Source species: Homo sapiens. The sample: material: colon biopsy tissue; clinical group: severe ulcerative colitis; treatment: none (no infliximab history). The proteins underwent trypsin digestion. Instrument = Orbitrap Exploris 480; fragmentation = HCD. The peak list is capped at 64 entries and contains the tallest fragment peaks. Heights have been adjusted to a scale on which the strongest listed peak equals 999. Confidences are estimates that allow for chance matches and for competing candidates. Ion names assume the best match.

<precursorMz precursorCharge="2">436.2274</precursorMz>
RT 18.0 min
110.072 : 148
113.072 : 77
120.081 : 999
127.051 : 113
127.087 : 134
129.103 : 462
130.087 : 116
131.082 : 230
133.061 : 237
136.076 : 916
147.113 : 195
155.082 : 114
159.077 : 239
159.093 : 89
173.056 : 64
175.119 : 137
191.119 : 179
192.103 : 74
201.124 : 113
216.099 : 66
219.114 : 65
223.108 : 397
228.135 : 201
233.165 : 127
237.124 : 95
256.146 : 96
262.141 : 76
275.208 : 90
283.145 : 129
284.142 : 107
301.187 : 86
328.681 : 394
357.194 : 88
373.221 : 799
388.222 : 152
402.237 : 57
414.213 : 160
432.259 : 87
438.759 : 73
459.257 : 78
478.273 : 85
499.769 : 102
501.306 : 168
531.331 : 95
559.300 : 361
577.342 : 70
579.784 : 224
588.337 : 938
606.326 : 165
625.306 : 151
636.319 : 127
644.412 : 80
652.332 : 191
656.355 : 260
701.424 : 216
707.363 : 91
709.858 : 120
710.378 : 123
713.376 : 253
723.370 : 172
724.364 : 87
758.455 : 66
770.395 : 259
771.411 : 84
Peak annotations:
175.12: y(1)
373.22: y(3)
559.30: y(4)
656.36: y(5)
328.68: y(5)(2+)
713.38: y(6)
357.19: y(6)(2+)
770.40: y(7)
159.08: b(2)
216.10: b(3)
131.08: a(2)
159.09: Imm-W
Peptide: TGGPWPTR
Estimated probability: 99%
Modifications: none | Mass error: +6.2 ppm | Explained intensity: 25% | Source protein: Marginal zone B- and B1-cell-specific protein (MZB1, Q8WU39) | Precursor neutral mass: 870.440 Da | Termini: one end was not made by the enzyme